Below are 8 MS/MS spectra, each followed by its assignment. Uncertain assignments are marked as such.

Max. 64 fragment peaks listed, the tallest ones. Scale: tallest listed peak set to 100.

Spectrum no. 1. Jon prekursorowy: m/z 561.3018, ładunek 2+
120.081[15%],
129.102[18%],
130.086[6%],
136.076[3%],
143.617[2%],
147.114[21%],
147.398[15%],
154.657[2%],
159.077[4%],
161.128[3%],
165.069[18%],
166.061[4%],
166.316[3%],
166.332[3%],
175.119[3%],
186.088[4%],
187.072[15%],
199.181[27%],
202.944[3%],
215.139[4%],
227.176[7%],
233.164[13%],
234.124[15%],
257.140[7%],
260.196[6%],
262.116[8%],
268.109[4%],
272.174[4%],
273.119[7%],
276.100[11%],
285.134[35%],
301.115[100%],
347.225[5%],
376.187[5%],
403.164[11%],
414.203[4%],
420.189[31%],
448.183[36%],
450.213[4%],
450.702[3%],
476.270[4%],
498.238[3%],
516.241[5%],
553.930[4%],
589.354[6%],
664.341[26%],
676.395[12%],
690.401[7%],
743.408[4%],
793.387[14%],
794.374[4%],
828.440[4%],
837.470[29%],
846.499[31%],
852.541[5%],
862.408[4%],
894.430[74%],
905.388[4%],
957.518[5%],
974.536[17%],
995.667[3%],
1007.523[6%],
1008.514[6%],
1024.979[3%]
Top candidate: FHFTTEVLK (90%)
Annotation:
120.081	immonium F
129.102	y1-H2O
130.086	y1-NH3
147.114	y1
257.140	a2
260.196	y2
285.134	b2
589.354	y5
690.401	y6
837.470	y7
862.408	b7
974.536	y8

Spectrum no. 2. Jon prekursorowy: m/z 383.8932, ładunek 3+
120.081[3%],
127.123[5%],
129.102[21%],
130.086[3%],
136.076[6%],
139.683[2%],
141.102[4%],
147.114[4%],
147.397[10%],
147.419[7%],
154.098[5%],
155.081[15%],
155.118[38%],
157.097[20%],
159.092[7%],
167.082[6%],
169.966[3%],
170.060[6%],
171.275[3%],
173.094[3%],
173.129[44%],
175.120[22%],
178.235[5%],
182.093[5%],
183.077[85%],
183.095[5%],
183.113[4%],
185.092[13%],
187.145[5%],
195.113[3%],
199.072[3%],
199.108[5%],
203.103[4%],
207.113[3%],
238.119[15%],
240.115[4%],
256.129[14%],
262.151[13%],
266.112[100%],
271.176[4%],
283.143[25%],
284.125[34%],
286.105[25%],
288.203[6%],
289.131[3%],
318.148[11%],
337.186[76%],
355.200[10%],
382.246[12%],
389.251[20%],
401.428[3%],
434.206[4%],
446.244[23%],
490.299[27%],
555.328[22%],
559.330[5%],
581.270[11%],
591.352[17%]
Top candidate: KM[Oxidation]GLITTTIR (95%)
Annotation:
167.082	b3++
175.120	y1
271.176	y2-NH3
288.203	y2
382.246	b4-CH4SO
389.251	y3
446.244	b4
490.299	y4
559.330	b5
591.352	y5

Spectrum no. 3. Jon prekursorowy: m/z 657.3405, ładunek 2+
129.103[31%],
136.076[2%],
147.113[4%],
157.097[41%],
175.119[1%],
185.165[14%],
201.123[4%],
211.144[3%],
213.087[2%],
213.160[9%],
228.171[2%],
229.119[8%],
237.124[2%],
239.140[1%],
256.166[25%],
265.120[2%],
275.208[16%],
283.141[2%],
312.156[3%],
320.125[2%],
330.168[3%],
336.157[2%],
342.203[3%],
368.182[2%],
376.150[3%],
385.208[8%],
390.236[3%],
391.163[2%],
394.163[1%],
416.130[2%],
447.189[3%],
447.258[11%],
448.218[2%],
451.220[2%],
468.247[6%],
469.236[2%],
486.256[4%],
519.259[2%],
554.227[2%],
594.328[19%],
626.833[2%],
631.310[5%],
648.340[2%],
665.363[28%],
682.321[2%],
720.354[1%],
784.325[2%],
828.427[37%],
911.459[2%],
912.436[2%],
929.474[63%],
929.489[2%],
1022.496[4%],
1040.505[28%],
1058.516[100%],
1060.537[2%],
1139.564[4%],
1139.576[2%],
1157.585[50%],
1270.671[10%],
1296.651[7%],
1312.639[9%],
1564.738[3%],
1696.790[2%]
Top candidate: not identified

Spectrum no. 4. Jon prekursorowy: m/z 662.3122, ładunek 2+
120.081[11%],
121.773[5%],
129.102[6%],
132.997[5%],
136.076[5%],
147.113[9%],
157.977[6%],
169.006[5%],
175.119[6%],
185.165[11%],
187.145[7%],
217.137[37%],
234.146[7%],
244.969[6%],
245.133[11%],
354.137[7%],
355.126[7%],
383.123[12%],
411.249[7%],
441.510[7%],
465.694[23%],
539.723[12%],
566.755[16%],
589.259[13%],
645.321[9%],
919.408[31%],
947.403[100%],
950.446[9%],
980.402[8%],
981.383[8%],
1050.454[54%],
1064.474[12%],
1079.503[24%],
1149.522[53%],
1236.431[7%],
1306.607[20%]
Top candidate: no confident match

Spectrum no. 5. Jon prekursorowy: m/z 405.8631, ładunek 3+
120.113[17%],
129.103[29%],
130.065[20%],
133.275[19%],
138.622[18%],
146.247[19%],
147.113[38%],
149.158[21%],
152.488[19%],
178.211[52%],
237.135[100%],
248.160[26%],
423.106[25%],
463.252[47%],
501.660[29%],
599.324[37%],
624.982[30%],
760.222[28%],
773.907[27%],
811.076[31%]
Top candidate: VHWNSENTTK (90%)
Annotation:
129.103	y1-H2O
147.113	y1
237.135	b2
248.160	y2
463.252	y4

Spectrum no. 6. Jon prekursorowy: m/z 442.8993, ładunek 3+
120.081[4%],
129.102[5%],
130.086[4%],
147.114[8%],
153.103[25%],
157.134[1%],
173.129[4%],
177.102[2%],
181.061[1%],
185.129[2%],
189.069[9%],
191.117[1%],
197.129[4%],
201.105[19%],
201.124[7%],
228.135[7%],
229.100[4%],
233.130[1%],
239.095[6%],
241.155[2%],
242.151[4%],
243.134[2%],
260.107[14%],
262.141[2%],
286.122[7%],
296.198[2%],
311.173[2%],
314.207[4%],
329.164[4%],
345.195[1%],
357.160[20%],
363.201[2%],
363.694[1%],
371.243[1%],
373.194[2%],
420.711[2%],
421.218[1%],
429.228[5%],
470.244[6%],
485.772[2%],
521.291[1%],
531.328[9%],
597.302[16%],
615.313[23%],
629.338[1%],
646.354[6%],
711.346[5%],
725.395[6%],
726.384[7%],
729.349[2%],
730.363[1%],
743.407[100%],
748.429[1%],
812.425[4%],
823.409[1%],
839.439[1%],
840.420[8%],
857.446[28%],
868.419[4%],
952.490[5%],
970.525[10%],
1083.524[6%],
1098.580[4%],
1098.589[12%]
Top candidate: unidentified

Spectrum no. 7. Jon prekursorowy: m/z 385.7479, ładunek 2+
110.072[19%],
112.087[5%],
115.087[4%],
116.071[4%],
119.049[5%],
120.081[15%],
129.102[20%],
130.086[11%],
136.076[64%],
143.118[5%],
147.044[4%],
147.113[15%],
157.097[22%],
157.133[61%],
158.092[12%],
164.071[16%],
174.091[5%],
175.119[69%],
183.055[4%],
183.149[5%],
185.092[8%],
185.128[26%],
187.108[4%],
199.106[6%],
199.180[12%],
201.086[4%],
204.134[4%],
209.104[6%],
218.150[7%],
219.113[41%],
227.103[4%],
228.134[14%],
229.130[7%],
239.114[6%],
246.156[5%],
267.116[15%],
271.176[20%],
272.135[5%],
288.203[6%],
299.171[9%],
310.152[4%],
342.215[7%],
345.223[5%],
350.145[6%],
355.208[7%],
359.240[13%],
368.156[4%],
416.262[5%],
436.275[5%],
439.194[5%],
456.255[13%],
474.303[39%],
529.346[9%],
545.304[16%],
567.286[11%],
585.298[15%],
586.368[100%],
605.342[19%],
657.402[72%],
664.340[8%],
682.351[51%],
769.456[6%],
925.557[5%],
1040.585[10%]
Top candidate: LAGGILAR (95%)
Annotation:
112.087	immonium R-NH3
157.133	a2
158.092	y1-NH3
175.119	y1
185.128	b2
228.134	internal GGI
229.130	y2-NH3
246.156	y2
271.176	a4
299.171	b4
342.215	y3-NH3
359.240	y3
529.346	y5
586.368	y6
657.402	y7

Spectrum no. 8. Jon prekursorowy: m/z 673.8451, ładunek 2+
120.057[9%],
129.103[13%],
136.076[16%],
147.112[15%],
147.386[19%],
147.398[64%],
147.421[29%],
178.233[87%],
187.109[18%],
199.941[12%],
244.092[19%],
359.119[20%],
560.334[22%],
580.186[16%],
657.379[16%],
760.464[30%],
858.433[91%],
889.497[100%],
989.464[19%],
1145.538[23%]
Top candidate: GGEDVESINLSVK (95%)
Annotation:
129.103	y1-H2O
147.112	y1
244.092	b3
359.119	b4
560.334	y5
889.497	y8

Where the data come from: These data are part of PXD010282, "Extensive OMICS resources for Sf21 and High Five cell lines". The study's record names Spodoptera frugiperda and Trichoplusia ni. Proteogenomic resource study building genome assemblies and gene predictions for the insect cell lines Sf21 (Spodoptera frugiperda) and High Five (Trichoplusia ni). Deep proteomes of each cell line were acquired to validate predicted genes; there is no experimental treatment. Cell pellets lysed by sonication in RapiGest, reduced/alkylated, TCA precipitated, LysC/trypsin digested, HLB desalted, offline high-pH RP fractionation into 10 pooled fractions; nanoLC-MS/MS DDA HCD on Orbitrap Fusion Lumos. Peptides were produced with trypsin as the protease. Where isotope peaks gave a fragment's charge, it was converted to its singly charged m/z.